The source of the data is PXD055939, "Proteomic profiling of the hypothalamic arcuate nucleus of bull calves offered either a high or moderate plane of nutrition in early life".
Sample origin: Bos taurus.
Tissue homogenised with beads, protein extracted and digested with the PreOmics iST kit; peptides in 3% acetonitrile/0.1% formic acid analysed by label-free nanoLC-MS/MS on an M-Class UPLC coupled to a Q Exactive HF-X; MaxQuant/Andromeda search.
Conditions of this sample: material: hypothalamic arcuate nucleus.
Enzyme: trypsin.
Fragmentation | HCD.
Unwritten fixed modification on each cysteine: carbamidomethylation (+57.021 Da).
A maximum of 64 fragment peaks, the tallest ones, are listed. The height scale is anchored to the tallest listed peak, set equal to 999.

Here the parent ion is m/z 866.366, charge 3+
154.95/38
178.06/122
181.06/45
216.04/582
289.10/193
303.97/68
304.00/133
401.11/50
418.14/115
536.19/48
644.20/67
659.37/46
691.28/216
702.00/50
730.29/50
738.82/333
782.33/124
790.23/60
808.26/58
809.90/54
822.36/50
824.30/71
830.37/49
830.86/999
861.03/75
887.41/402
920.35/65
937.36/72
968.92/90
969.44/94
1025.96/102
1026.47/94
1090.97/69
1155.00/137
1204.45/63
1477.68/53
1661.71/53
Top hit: none found
Measured neutral mass: 2596.076 Da